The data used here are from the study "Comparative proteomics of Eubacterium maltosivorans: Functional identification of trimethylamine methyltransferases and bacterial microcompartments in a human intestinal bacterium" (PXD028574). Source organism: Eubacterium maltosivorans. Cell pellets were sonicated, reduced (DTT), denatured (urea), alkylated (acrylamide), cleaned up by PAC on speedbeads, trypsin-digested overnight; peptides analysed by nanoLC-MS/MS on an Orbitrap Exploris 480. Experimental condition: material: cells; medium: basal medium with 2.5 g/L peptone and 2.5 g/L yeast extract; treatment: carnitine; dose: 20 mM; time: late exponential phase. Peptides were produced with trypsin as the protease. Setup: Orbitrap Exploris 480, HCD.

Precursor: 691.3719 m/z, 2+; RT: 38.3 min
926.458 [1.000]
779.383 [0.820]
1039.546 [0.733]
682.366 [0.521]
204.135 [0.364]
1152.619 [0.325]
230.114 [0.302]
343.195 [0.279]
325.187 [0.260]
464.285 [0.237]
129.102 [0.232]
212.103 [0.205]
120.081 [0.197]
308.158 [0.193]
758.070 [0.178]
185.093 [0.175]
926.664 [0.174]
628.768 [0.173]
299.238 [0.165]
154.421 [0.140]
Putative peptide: QTILFAEDFLGK
Match probability: 99%
Modifications: none; Formula: C65H100N14O19; Mass error: +0.2 ppm; Explained intensity: 82%; Cleavages seen: 6 of 11; From protein: FAD-binding oxidoreductase (CPZ25_002245, A0A4P9C684); Protein's organism: Eubacterium maltosivorans; Order not fixed by the main ion series: Q1-T2, A6-D8, F9-L10, G11-K12
Explained peaks: F immonium (120.081) | y1-H2O (129.102) | y2 (204.135) | b2-H2O (212.103) | b2 (230.114) | b3-H2O (325.187) | b3 (343.195) | y4 (464.285) | p-H2O++ (682.366) | y7 (779.383) | y8 (926.458) | y9 (1039.546) | y10 (1152.619)